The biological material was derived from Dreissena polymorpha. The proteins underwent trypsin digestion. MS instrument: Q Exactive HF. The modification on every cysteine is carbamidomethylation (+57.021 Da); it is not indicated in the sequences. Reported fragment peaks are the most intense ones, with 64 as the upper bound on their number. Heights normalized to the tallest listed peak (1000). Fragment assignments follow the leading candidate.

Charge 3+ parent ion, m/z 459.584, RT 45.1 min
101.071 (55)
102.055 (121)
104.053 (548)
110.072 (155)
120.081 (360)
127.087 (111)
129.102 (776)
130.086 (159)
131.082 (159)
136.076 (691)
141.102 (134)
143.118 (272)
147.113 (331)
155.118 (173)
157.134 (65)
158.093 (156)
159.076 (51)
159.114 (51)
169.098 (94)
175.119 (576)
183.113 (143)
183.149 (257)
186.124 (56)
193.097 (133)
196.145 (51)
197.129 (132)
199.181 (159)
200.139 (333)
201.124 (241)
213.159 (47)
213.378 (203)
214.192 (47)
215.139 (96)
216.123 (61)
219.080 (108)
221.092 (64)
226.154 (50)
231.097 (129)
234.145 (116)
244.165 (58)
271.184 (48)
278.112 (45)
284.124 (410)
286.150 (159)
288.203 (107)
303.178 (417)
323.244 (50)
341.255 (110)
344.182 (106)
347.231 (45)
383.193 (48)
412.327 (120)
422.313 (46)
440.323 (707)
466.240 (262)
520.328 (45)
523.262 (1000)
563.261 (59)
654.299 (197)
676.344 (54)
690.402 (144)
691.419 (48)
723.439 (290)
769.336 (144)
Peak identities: 175.119 -> y1, 303.178 -> y3, 466.240 -> y4, 523.262 -> y5, 654.299 -> y6, 769.336 -> y7, 341.255 -> b3, 440.323 -> b4, 723.439 -> b7, 158.093 -> y1-NH3, 286.150 -> y3-NH3, 323.244 -> b3-H2O, 422.313 -> b4-H2O, 214.192 -> a2, 412.327 -> a4, 141.102 -> internal PA-CO, 169.098 -> internal PA, 193.097 -> internal GY-CO, 197.129 -> internal VP, 213.159 -> internal LV, 221.092 -> internal GY, 278.112 -> internal GYG, 284.124 -> internal PAD, 383.193 -> internal VPAD, 104.053 -> M immonium, 136.076 -> Y immonium
Possible sequences:
  KLVVPADMGYGAR (prob. 99%)
Mods: none; Share of listed intensity explained: 54%; Backbone bonds with an ion: 8 of 12; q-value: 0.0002; Source protein: peptidylprolyl isomerase (DPMN_095461, A0A9D4L7M0); Location: 102-114; Observed mass: 1375.730 Da; Order not fixed by the main ion series: K1-V3, P5-A6, G11-A12